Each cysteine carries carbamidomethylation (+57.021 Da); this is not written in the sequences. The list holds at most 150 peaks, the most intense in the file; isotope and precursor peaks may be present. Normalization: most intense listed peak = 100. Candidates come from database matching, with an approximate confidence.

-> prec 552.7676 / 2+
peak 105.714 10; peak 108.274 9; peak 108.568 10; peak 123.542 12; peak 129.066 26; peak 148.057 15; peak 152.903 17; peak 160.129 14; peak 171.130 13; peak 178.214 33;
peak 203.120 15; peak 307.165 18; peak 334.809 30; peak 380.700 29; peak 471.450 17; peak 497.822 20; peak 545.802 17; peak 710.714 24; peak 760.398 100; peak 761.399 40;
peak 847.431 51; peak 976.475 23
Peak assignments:
129.066: b2
380.700: y7(2+)
760.398: y7
761.399: y7 isotope
847.431: y8
976.475: y9
Hits:
1) GAESPNSTSVR (0.90)
Modifications: none
Theoretical neutral mass: 1103.5207 Da
Precursor error: -0.1 ppm
Matched intensity: 49%
Bond coverage: 3 of 10
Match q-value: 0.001
From protein: LCCL domain-containing protein (PBANKA_1300700, A0A509API0)
Protein positions: 700-710
Protein's organism: Plasmodium berghei
Residues whose order the peaks leave open: G1-A2, P5-R11

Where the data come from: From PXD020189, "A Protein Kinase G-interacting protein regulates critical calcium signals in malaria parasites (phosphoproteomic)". Origin (species): Plasmodium berghei ANKA. The protein sample was treated with trypsin for digestion. The mass spectrometer used for acquisition was Orbitrap Fusion Lumos.